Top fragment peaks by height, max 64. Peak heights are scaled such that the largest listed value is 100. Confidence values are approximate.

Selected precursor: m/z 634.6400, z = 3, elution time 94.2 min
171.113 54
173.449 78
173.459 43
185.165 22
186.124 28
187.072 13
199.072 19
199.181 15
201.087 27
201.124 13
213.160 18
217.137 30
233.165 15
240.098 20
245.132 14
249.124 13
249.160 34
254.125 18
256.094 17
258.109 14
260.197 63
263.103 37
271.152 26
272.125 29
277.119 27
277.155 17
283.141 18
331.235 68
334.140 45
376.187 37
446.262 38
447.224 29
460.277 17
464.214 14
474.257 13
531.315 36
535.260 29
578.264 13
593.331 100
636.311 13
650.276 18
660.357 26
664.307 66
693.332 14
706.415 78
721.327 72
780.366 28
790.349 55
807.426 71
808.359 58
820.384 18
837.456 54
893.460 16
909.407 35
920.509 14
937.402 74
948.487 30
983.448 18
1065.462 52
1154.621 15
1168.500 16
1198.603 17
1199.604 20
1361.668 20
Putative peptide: NRYTEGSEQMIFDALK
Assignment confidence: 99%
Formula: C82H128N22O28S | Theoretical neutral mass: 1900.8989 Da | Mass error: -0.4 ppm | Matched intensity: 59% | Protein: Glutamate--tRNA ligase (gltX, Q8RDZ8) | Protein's organism: Fusobacterium nucleatum | Measured neutral mass: 1900.898 Da | Order not fixed by the main ion series: N1-R2, Y3-T4, L15-K16
Fragment ions: 187.072: internal EG; 217.137: internal MI-CO; 240.098: internal EQ-H2O; 245.132: internal MI; 254.125: b2-NH3; 258.109: internal EQ; 260.197: y2; 263.103: internal FD; 271.152: b2; 331.235: y3; 334.140: internal FDA; 376.187: internal IFD; 446.262: y4; 447.224: internal IFDA; 474.257: y8-H2O++; 535.260: b4; 593.331: y5; 636.311: a5; 664.307: b5; 693.332: a6; 706.415: y6; 721.327: b6; 780.366: a7; 790.349: b7-H2O; 808.359: b7; 837.456: y7; 909.407: a8; 937.402: b8; 948.487: y8-NH3; 1065.462: b9
Probably mixed in: VAADGKYDYIFEAEALK, charge 3, m/z 634.99; its peaks: 171.113: b2; 460.277: y4; 531.315: y5; 660.357: y6; 807.426: y7; 820.384: b8; 920.509: y8; 983.448: b9; 1198.603: y10; 1361.668: y11

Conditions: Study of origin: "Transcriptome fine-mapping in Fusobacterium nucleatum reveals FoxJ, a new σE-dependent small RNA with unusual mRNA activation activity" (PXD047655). The sample was obtained from Fusobacterium nucleatum subsp. nucleatum ATCC 23726. Experimental condition: strain: ATCC 23726; material: cells; genome: NZ_CP028109.1. Digestion was done with trypsin. MS2 spectra: HCD, acquired on Orbitrap Fusion.